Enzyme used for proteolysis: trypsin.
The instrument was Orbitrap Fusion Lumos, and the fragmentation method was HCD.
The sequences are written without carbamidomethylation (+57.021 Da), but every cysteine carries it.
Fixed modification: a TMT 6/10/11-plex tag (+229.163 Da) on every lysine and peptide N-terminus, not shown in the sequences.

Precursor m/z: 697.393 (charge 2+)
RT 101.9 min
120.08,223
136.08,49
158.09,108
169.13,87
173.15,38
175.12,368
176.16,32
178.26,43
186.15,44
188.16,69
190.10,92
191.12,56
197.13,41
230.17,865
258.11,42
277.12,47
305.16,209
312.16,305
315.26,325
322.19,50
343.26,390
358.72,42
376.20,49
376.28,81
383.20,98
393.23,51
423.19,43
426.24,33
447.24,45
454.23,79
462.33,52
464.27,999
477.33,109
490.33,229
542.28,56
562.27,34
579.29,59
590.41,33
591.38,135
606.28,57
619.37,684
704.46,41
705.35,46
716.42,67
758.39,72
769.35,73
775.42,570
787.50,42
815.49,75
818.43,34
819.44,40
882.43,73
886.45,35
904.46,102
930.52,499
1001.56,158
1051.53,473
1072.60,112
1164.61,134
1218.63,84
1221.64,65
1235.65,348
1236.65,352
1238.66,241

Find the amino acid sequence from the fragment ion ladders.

Taking the precursor at m/z 697.393 with its charge of 2+, we get a neutral mass of 1392.771 Da.

y series read C-terminus first; origin at water plus a proton (19.018):
y1 175.12: +156.10 = R
y2 322.19: +147.07 = F
y3 393.23: +71.04 = A
y4 464.27: +71.04 = A
y5 579.29: +115.02 = D
y7 775.42: +196.13 = a gap that could be P + V
y8 904.46: +129.04 = E
y9 1051.53: +147.07 = F
Subtract the last y ion from the whole peptide (MH+): 342.25 = L/I with the terminal +229.16

Take a proton (1.007) as the start and read the b series from the N-terminus:
b1 343.26: +342.25 = L/I with the terminal +229.16
b2 490.33: +147.07 = F
b3 619.37: +129.04 = E
b4 716.42: +97.05 = P
b5 815.49: +99.07 = V
b6 930.52: +115.03 = D
b7 1001.56: +71.04 = A
b8 1072.60: +71.04 = A
Interval from the last b ion to the full peptide (MH+ less H2O): 303.17 = a gap that could be F + R

The peptide in the match is IFEPVDAAFR, at 1392.760 Da by calculation. The steps do not tell L from I, so the letters chosen there are not shown by the ladders.

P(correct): 99%
Labelled peaks: 175.12: y1+ | 322.19: y2+ | 393.23: y3+ | 464.27: y4+ | 579.29: y5+ | 775.42: y7+ | 904.46: y8+ | 1051.53: y9+ | 343.26: b1+ | 490.33: b2+ | 619.37: b3+ | 716.42: b4+ | 815.49: b5+ | 930.52: b6+ | 1001.56: b7+ | 1072.60: b8+ | 158.09: y1-NH3+ | 305.16: y2-NH3+ | 376.20: y3-NH3+ | 447.24: y4-NH3+ | 562.27: y5-NH3+ | 758.39: y7-NH3+ | 886.45: y8-H2O+ | 315.26: a1+ | 462.33: a2+ | 591.38: a3+ | 787.50: a5+ | 169.13: int(PV-CO) | 197.13: int(PV) | 258.11: int(DAA) | 277.12: int(FE) | 312.16: int(PVD) | 383.20: int(PVDA) | 454.23: int(PVDAA) | 120.08: imm. F | 230.17: intact tag